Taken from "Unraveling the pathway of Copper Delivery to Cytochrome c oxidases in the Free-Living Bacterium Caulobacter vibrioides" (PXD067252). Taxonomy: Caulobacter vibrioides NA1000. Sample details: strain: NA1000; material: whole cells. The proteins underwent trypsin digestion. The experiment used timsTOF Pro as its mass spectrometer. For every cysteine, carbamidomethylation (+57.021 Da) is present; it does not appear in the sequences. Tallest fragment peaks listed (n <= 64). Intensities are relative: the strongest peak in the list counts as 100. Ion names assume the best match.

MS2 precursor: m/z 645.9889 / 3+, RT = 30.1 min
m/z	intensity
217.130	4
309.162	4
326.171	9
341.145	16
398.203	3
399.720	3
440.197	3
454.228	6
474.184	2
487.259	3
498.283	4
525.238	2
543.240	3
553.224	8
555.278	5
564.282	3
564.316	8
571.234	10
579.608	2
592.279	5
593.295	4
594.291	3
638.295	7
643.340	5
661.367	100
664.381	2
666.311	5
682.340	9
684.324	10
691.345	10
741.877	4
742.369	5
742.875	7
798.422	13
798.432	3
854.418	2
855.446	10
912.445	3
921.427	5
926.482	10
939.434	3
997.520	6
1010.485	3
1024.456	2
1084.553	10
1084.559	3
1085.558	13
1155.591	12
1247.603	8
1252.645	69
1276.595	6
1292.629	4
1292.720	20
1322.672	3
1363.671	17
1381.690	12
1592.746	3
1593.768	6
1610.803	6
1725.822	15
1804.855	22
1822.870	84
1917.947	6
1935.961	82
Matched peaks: 564.316 y(4), 661.367 y(5), 798.422 y(6), 399.720 y(6)²⁺, 855.446 y(7), 926.482 y(8), 997.520 y(9), 1084.553 y(10), 1155.591 y(11), 1252.645 y(12), 1381.690 y(13), 691.345 y(13)²⁺, 741.877 y(14)²⁺, 1610.803 y(15), 1725.822 y(16), 1822.870 y(17), 326.171 b(3), 454.228 b(4), 555.278 b(5), 684.324 b(6), 939.434 b(9), 1010.485 b(10), 638.295 b(13)²⁺, 1363.671 y(13)-H2O, 682.340 y(13)-H2O²⁺, 1593.768 y(15)-NH3, 854.418 y(16)-H2O²⁺, 1804.855 y(17)-H2O, 666.311 b(6)-H2O, 921.427 b(9)-H2O, 1935.961 precursor, 341.145 internal-PDQ, 398.203 internal-PASAA, 474.184 internal-DQTE, 571.234 internal-PDQTE, 1085.558 y(10) isotope
Interpretation: LPDQTEPASAAGHPFLER [high, 99%]
Formula: C85H130N24O28
Bonds covered: 14 of 17
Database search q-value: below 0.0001
Source protein: 4-deoxy-L-threo-5-hexosulose-uronate ketol-isomerase (kduI, B8H5V5)
Protein positions: 60-77